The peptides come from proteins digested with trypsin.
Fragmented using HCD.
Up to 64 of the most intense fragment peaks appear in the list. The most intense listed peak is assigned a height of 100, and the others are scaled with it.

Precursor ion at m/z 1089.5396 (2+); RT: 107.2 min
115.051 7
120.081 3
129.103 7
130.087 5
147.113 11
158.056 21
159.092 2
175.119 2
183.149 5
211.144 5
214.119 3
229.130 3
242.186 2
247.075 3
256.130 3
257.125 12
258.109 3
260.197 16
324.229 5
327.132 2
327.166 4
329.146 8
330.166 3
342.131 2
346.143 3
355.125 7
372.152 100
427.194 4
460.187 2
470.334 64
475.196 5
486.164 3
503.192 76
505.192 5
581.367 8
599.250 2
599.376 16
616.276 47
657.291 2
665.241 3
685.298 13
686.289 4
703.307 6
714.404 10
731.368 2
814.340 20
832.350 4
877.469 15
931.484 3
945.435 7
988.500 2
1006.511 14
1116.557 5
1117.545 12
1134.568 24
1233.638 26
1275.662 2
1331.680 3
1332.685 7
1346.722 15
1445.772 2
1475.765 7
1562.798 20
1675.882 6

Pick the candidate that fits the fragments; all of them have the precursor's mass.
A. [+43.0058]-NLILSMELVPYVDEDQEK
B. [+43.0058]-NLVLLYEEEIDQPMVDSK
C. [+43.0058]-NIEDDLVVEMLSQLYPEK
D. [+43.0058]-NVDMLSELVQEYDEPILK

Option D: [+43.0058]-NVDMLSELVQEYDEPILK.

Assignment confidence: 99%
Assignments: 147.11 y1, 260.20 y2, 470.33 y4, 599.38 y5, 714.40 y6, 877.47 y7, 1006.51 y8, 1134.57 y9, 1233.64 y10, 1346.72 y11, 1475.77 y12, 1562.80 y13, 1675.88 y14, 158.06 b1, 257.13 b2, 372.15 b3, 503.19 b4, 616.28 b5, 703.31 b6, 832.35 b7, 945.44 b8, 129.10 y1-H2O, 130.09 y1-NH3, 242.19 y2-H2O, 581.37 y5-H2O, 988.50 y8-H2O, 1116.56 y9-H2O, 1117.55 y9-NH3, 355.13 b3-NH3, 486.16 b4-NH3, 599.25 b5-NH3, 685.30 b6-H2O, 814.34 b7-H2O, 229.13 a2, 475.20 a4, 183.15 int(PI-CO), 211.14 int(PI), 247.08 int(DM), 258.11 int(QE), 324.23 int(PIL), 330.17 int(LSE), 342.13 int(DEP), 346.14 int(VDM), 505.19 int(YDEP)